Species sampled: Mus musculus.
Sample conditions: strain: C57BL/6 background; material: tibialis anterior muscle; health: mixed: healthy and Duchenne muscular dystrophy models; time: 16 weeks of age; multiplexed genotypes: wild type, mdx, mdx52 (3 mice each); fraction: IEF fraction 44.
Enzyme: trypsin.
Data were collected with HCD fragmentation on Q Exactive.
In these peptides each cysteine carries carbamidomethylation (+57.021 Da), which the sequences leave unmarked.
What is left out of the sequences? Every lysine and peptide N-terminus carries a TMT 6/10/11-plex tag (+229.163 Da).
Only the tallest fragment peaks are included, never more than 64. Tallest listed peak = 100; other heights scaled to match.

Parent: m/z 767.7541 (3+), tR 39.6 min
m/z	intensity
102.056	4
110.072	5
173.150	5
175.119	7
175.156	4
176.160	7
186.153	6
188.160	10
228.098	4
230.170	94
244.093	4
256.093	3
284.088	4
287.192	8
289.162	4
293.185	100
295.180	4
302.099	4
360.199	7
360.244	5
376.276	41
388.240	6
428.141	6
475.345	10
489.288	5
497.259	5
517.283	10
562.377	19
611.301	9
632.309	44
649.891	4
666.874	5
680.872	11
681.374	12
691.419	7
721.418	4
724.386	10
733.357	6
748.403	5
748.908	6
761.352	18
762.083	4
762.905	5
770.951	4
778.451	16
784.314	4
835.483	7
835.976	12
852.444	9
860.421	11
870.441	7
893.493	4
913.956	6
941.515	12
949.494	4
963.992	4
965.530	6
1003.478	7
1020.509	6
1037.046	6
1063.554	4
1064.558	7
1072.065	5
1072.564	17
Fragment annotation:
102.056 → imm. E
230.170 → tag ion
287.192 → b1
360.244 → a2
376.276 → y1
388.240 → b2
475.345 → y2
489.288 → a3
517.283 → b3
562.377 → y3
632.309 → b4
649.891 → y7(2+)
680.872 → b8(2+)
681.374 → b8(2+) 13C
691.419 → y4
721.418 → y8(2+)
733.357 → a5
761.352 → b5
762.083 → prec-NH3(3+)
770.951 → y9(2+)
778.451 → y5
835.483 → y10(2+)
860.421 → b6
870.441 → b11(2+)
913.956 → b12(2+)
941.515 → y6
1003.478 → b7
Possible identities:
1) GTEDEVE(+14.02)KYSESVK	0.90
Explained intensity: 55%
Cleavages seen: 13 of 13
Residues whose order the peaks leave open: none